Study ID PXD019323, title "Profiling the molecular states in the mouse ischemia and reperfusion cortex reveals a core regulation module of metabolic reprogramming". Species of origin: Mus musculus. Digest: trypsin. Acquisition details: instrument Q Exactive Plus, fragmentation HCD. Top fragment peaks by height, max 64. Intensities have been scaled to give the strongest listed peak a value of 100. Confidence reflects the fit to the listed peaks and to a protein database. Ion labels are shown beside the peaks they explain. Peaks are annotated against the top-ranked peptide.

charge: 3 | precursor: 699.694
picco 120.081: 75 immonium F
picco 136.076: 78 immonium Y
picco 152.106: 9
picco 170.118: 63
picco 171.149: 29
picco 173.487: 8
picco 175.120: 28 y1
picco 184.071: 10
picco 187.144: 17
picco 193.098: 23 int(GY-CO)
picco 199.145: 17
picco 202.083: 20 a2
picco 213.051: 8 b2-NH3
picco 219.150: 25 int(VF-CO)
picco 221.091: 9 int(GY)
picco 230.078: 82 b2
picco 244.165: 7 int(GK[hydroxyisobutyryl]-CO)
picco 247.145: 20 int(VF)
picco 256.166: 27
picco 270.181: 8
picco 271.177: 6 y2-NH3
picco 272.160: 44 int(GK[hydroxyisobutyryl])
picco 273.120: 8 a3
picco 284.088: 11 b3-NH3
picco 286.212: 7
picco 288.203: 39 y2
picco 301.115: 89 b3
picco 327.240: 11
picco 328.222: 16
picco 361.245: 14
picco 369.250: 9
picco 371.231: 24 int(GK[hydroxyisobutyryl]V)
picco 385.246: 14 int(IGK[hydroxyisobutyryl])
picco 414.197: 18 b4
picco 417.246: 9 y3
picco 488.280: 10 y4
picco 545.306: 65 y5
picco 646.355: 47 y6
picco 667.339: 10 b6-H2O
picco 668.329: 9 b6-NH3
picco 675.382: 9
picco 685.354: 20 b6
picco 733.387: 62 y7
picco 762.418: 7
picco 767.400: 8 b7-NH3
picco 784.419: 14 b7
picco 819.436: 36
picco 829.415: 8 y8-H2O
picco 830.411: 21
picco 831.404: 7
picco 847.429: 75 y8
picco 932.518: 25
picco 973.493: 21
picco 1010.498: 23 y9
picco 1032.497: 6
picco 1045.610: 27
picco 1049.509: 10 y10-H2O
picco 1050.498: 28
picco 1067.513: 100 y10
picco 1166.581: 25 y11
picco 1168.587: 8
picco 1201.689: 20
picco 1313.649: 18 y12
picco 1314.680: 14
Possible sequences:
  NDAIGK[hydroxyisobutyryl]VFVGYNSTGAELR	0.90
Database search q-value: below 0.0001 | Protein: Synaptotagmin-1 (Syt1, P46096) | Residues: 370-388 | Taxon: Mus musculus | Precursor neutral mass: 2096.060 Da | Stretches of unproven order: N1-D2, G5-K6